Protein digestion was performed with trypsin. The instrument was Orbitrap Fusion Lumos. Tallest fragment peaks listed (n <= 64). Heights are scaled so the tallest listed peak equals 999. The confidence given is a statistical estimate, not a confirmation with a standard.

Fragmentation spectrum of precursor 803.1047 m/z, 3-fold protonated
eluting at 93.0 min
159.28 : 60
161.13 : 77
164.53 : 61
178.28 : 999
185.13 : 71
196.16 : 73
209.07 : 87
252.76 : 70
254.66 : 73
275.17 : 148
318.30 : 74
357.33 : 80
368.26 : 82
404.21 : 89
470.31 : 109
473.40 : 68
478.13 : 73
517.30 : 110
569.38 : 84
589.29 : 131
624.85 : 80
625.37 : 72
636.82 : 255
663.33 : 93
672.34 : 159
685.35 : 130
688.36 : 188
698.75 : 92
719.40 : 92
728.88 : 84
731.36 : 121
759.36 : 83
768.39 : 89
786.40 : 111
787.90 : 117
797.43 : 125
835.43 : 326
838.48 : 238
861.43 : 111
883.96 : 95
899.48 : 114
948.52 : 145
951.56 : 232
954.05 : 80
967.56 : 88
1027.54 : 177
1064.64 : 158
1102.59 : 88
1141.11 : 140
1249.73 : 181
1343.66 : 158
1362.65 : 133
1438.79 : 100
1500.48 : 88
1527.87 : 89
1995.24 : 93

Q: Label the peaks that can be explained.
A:
- y3, 275.17
- y4, 404.21
- y5, 517.30
- y8, 838.48
- y9, 951.56
- y10, 1064.64
- y13, 1249.73
- y13++, 625.37
- y15++, 719.40
- y20++, 954.05
- b7, 685.35
- b8, 786.40
- b9, 899.48
- b11, 1027.54
- b14++, 636.82
- b15, 1343.66
- b15++, 672.34
- b16++, 728.88
- b23++, 1102.59
- b8-H2O, 768.39
- b15-H2O++, 663.33
- prec-NH3+++, 797.43
- internal-AI, 185.13

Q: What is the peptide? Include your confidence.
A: KGEADAITIAGMGGALIAHILEAGK
Estimated confidence: secure

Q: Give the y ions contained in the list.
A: y3, y4, y5, y8, y9, y10, y13, y15 and y20.

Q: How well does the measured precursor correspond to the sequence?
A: Since the calculated m/z is 803.1053, the error works out to -0.8 ppm.

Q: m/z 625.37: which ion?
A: m/z: 625.37 | Ion: y13++ | Description: the last 13 residues (GGALIAHILEAGK), charge 2+